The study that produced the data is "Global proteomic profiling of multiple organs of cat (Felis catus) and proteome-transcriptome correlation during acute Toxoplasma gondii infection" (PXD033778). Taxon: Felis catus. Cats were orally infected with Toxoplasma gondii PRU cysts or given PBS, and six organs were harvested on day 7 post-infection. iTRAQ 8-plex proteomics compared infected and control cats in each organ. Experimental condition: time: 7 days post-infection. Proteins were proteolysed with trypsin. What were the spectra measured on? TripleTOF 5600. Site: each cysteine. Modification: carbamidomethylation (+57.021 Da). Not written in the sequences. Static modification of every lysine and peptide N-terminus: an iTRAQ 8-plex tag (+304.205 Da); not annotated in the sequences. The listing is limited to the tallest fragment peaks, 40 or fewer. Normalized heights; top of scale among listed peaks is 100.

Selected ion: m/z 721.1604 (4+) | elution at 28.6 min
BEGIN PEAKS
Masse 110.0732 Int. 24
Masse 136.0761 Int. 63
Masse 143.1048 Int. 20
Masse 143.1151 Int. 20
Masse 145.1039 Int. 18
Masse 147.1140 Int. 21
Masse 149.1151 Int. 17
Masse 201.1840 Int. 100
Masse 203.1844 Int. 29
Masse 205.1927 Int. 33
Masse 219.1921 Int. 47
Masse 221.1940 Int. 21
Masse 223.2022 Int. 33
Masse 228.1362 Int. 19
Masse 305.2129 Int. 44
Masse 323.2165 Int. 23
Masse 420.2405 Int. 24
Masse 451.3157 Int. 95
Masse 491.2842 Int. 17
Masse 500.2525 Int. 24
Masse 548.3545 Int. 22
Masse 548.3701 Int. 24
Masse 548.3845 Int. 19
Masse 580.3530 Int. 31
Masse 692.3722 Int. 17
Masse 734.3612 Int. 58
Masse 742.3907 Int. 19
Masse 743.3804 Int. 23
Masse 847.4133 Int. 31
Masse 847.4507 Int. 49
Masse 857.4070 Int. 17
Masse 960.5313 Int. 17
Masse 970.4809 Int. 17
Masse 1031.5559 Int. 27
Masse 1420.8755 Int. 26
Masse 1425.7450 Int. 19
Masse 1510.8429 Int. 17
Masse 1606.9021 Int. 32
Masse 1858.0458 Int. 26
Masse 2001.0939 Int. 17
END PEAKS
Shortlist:
1) DAGEGLLAVQITDQEGKPK 99%
Calculated mass: 2880.6325 Da
Mass error: -6.9 ppm
Species: Felis catus
Order taken from the database: G3-G5, V9-I11, T12-K17
Labelled peaks: 305.2129 is whole tag, 420.2405 is b(1), 451.3157 is y(1), 491.2842 is b(2), 548.3701 is y(2), 734.3612 is b(5), 847.4507 is b(6), 960.5313 is b(7), 1031.5559 is b(8), 1510.8429 is y(8), 1606.9021 is y(9)-NH3